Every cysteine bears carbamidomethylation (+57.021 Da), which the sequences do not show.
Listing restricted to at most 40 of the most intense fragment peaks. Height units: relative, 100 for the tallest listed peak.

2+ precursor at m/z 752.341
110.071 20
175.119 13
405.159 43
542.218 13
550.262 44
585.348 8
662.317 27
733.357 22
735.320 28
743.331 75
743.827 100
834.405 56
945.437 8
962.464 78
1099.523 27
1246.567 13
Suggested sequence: CPFHQTAGGGTTNR
Est. probability: 90%
Monoisotopic mass: 1502.6685 Da
Intensity explained: 92%
Bond coverage: 6 of 13
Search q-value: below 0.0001
Source protein: Catalase-peroxidase (katG, Q88GQ0)
Location: 7-20
Protein's organism: Pseudomonas putida
Measured neutral mass: 1502.667 Da
Order taken from the database: C1-F3, G8-N13
Annotated peaks:
110.071 20 imm. H
175.119 13 y1
405.159 43 b3
542.218 13 b4
550.262 44 y11(2+)
585.348 8 ?
662.317 27 y7
733.357 22 y8
735.320 28 ?
743.331 75 parent-H2O(2+)
743.827 100 parent-NH3(2+)
834.405 56 y9
945.437 8 y10-NH3
962.464 78 y10
1099.523 27 y11
1246.567 13 ?

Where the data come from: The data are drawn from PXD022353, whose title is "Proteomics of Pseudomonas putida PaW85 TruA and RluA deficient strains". The material is from Pseudomonas putida KT2440. Digestion: trypsin. The instrument was LTQ Orbitrap XL.